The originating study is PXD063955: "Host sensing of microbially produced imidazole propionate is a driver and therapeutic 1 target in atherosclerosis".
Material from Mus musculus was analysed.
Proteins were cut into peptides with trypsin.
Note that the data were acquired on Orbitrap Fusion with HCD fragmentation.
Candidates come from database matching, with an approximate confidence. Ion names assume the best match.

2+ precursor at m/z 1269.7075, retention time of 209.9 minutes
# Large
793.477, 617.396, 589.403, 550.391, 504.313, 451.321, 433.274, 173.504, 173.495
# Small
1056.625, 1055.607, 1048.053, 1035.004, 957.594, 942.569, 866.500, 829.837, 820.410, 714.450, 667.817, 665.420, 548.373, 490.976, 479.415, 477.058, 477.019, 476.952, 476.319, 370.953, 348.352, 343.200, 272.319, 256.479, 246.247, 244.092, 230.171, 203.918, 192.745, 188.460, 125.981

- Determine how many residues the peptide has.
  The peptide is 17 residues long.

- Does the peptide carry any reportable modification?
  Yes. To report: a TMTpro tag on the N-terminus and a TMTpro tag on K17.

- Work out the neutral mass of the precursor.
  2537.400 Da, calculated as (m/z − 1.00728) × 2.

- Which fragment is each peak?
  - y1, 451.321
- y2, 550.391
- y3, 665.420
- y4, 793.477
- y6, 1055.607
- b1, 433.274
- b2, 504.313
- b3, 617.396
- b4, 714.450
- b6, 942.569
- a2, 476.319
- a3, 589.403
- internal-DQ, 244.092

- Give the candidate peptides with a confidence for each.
  #1 (tmtpro)-QAIPLDQNEGIYVQDVK(tmtpro) (confidence 99%)

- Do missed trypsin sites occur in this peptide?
  Missed sites: 0.

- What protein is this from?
  Major vault protein (Mvp, Q9EQK5), residues 378 to 394.

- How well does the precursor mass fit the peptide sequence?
  m/z (calc) = 1269.7066; error = +0.7 ppm.

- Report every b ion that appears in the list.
  b1, b2, b3, b4 and b6.